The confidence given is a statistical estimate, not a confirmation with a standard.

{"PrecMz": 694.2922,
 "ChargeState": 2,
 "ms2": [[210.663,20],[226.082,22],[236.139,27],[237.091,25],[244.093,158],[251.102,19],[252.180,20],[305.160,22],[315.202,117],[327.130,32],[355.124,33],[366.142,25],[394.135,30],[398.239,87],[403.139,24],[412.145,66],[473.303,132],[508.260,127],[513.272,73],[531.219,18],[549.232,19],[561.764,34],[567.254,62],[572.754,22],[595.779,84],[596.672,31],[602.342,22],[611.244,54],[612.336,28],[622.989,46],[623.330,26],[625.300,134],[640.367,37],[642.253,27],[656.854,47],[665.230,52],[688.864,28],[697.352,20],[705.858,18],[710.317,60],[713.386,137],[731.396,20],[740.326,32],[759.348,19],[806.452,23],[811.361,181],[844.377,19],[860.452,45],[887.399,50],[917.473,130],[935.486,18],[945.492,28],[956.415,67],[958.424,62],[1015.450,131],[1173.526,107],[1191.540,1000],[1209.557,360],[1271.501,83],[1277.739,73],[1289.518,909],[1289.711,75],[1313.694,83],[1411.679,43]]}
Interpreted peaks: b3-H2O (226.08), b3 (244.09), y3 (315.20), b4-H2O (355.12), y4-H3PO4 (398.24), b5-H2O (412.15), y5-H3PO4 (513.27), y10^2 (572.75), y5 (611.24), y6-H3PO4 (612.34), y6 (710.32), y7-H3PO4 (713.39), y7 (811.36), y8-H3PO4 (860.45), y9-H3PO4 (917.47), y8 (958.42), y9 (1015.45)
Peptide: EGGEGFTVDT[Phospho]PAK
Confidence: 0.99
Lower-ranked matches: -
Precursor mass error: -0.4 ppm
Intensity explained: 25%
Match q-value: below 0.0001
Source protein: Biorientation of chromosomes in cell division protein 1-like 1 (BOD1L1, Q8NFC6)
Position in protein: 1345-1357
Taxon: Homo sapiens
Order not fixed by the main ion series: E1-G3, D9-T10, P11-K13

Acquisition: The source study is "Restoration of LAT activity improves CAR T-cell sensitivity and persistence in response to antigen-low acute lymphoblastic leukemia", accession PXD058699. The sample is from Homo sapiens. Protease: trypsin. Acquisition was done on Q Exactive HF-X. These are deconvoluted peaks, so an ion of higher charge, the precursor included, can appear at its 1+ m/z.